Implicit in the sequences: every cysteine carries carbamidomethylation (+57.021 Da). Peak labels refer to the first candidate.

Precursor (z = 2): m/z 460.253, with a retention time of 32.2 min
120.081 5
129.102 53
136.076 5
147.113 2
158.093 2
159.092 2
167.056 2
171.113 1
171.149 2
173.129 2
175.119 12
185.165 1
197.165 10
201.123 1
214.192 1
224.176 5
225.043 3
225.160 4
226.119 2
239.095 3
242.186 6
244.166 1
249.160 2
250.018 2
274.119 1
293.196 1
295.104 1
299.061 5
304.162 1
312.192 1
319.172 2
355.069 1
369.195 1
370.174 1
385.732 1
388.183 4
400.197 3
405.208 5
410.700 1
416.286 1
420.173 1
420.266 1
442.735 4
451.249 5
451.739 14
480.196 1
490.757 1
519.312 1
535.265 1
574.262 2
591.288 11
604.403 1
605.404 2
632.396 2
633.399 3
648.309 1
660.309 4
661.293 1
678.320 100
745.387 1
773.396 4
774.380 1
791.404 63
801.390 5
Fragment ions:
ion	m/z
y1	175.119
y2	304.162
y3	405.208
y4	591.288
y5	678.320
y6	791.404
b2	242.186
b6	745.387
y1-NH3	158.093
y3-NH3	388.183
y4-NH3	574.262
y5-H2O	660.309
y5-NH3	661.293
y6-H2O	773.396
y6-NH3	774.380
b2-H2O	224.176
b2-NH3	225.160
b3-NH3	312.192
a2	214.192
precursor-H2O^2	451.249
precursor-NH3^2	451.739
int LS-CO	173.129
int LS	201.123
int SW	274.119
imm(W)	159.092
Top hit: KLSWTER (confidence 99%)
Chemical formula: C41H66N12O12
Calculated mass: 918.4923 Da
Taxon: Candida albicans
Precursor neutral mass: 918.491 Da
Order not shown by the fragments: none

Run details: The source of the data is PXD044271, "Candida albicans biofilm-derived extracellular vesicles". The sample under study is from Candida albicans. Sample details: strain: SC5314; material: biofilm-derived extracellular vesicles; medium: RPMI 1640 with HEPES; time: 48 h biofilm growth. Protease used: trypsin. MS/MS acquired on Q Exactive HF.